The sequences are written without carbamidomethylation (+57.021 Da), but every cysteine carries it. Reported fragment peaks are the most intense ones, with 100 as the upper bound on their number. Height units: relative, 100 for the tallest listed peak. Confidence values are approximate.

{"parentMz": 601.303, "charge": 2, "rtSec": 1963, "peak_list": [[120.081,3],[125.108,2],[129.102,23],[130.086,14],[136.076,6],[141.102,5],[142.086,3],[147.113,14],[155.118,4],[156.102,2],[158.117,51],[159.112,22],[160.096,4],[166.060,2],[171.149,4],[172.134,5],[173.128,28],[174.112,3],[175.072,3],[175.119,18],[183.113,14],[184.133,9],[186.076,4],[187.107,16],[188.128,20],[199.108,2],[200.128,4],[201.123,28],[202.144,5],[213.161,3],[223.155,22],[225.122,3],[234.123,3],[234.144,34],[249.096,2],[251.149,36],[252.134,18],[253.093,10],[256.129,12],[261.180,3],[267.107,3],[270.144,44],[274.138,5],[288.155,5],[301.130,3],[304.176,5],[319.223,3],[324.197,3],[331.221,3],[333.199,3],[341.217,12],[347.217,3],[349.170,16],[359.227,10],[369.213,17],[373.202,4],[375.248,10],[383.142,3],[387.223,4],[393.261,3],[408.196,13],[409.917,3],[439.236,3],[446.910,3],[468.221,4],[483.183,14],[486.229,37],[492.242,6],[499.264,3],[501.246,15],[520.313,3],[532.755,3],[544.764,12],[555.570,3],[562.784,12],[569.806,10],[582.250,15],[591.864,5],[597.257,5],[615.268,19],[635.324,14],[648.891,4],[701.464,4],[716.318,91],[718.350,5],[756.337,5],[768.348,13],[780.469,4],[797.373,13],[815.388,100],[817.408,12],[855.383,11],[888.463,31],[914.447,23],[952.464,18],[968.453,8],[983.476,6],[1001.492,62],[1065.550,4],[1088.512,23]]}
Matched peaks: y7 = 815.388, y6 = 716.318, y9 = 1001.492, b3-H2O = 270.144, y4 = 486.229, y2 = 234.144, a2 = 173.128, b2 = 201.123, y8 = 914.447, y10 = 1088.512, y1-H2O = 129.102, int. SV-CO = 159.112, y5 = 615.268, b4-H2O = 369.213, y3 = 349.170, int. SV = 187.107, y9^2+ = 501.246, b2-H2O = 183.113, y1-NH3 = 130.086, int. TQ[+0.9840]HD = 483.183, y1 = 147.113, y7-H2O = 797.373, y7^2+ = 408.196, y10^2+ = 544.764, int. SSV-H2O = 256.129, a4 = 359.227, int. HD = 253.093, y9-H2O = 983.476, y9-H2O^2+ = 492.242, int. SSV = 274.138, y5-H2O = 597.257, b3 = 288.155, y4-H2O = 468.221, b4 = 387.223, int. SS = 175.072, int. Q[+0.9840]H = 267.107
Rank 1: LSSVVTQ[+0.9840]HDSK
Chance of being right: 99%
Modifications: deamidation on Q7
Molecular formula: C50H84N14O20
Share of listed intensity explained: 61%
Bond coverage: 10 of 10
Source protein: Tyrosine--tRNA ligase, cytoplasmic (YARS1, P54577)
Position in protein: 136-146
Protein's organism: Homo sapiens
Precursor neutral mass: 1200.591 Da
Residues the ladder does not order: none

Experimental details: Sampled organism(s): Homo sapiens. Proteolysis was carried out with trypsin. The peptide ions were fragmented by HCD.